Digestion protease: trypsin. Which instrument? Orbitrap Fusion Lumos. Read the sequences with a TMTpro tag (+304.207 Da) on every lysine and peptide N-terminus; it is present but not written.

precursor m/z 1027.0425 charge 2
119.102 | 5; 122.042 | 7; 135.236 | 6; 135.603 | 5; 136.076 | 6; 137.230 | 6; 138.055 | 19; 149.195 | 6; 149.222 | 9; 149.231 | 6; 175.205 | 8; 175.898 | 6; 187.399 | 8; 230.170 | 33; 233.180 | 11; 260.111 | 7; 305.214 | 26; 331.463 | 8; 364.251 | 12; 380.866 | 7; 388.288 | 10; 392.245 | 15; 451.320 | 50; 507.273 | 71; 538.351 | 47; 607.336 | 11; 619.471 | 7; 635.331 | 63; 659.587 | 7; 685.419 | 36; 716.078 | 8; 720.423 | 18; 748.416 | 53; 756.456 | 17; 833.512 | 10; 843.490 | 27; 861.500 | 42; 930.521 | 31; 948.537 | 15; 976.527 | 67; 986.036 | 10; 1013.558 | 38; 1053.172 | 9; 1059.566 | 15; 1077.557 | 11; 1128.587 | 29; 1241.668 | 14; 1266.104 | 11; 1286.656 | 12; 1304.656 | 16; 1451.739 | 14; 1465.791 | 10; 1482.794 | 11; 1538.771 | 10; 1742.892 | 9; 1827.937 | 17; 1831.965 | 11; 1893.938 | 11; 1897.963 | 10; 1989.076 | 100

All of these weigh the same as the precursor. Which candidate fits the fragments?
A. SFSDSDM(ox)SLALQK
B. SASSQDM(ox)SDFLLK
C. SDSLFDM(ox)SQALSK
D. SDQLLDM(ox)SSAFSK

Candidate D: SDQLLDM(ox)SSAFSK. The matched b and y ions number 2 for A, 2 for B, 4 for C and 13 for D.

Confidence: 0.99
Fragment assignments: 305.214 (whole tag), 364.251 (a1), 392.245 (b1), 451.320 (y1), 507.273 (b2), 538.351 (y2), 607.336 (a3), 635.331 (b3), 685.419 (y3), 720.423 (a4), 748.416 (b4), 756.456 (y4), 843.490 (y5), 861.500 (b5), 930.521 (y6), 948.537 (a6), 976.527 (b6), 1013.558 (y7-CH4SO), 1059.566 (b7-CH4SO), 1077.557 (y7), 1128.587 (y8-CH4SO), 1241.668 (y9-CH4SO), 1304.656 (b10-CH4SO), 1451.739 (b11-CH4SO), 1538.771 (b12-CH4SO)